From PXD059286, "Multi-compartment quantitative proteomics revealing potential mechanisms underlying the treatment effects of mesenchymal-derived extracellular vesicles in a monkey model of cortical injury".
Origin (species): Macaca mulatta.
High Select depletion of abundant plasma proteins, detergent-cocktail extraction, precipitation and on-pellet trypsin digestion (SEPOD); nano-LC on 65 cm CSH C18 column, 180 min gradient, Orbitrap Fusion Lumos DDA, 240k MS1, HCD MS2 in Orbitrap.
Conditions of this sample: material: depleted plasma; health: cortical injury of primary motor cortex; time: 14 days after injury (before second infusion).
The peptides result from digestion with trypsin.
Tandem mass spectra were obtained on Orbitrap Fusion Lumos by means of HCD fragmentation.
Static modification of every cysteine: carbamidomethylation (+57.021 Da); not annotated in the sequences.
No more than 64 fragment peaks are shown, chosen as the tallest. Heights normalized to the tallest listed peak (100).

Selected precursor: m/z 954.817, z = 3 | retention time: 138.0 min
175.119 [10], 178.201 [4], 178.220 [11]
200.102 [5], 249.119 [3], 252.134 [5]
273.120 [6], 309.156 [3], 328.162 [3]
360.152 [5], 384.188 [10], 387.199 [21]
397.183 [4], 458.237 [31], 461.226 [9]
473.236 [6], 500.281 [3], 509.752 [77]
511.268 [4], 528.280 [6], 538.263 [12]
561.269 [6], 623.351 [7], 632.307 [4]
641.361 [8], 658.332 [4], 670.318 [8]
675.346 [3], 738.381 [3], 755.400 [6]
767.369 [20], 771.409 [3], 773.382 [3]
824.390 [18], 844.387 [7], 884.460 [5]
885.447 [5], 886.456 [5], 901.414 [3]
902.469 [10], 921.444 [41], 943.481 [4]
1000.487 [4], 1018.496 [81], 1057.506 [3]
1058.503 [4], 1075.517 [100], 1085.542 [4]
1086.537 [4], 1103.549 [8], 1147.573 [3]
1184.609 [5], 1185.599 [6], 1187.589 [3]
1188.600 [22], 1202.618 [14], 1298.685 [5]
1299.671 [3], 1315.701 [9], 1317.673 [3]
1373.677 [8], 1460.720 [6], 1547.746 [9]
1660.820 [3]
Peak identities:
m/z 175.119: y1 +R
m/z 387.199: y3 +PD
m/z 458.237: y4 +A
m/z 670.318: y6 +PD
m/z 767.369: y7 +P
m/z 384.188: y7++
m/z 824.390: y8 +G
m/z 921.444: y9 +P
m/z 461.226: y9++
m/z 1018.496: y10 +P
m/z 509.752: y10++
m/z 1075.517: y11 +G
m/z 538.263: y11++
m/z 1188.600: y12 +L
m/z 1373.677: y14 +GQ
m/z 1460.720: y15 +S
m/z 1547.746: y16 +S
m/z 1660.820: y17 +L
m/z 200.102: b3 +AGA
m/z 328.162: b5 +AG
m/z 528.280: b7 +SL
m/z 641.361: b8 +L
m/z 755.400: b9 +N
m/z 902.469: b10 +F
m/z 1103.549: b13 +GSG
m/z 1202.618: b14 +V
m/z 1315.701: b15 +L
m/z 273.120: y2-NH3
m/z 1000.487: y10-H2O
m/z 1057.506: y11-H2O
m/z 943.481: y20-H2O++
m/z 397.183: b6-H2O
m/z 623.351: b8-H2O
m/z 738.381: b9-NH3
m/z 884.460: b10-H2O
m/z 885.447: b10-NH3
m/z 1085.542: b13-H2O
m/z 1184.609: b14-H2O
m/z 1185.599: b14-NH3
m/z 1298.685: b15-NH3
m/z 500.281: a7
m/z 252.134: internal GPP
m/z 309.156: internal GPPG
m/z 360.152: internal SSGQ
m/z 561.269: internal PPGPPD
m/z 886.456: b10-NH3 M+1
m/z 1058.503: y11-H2O M+1
m/z 1086.537: b13-H2O M+1
Candidates:
1. AGAAGSLLNFGSGVLSSGQLGPPGPPDAPDR | 99%
Modified residues: none; Elemental formula: C124H196N36O42; Share of listed intensity explained: 90%; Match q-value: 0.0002; Stretches of unproven order: A1-A3, A4-G5, S6-L7, G11-G13, G18-Q19, P26-D27, P29-D30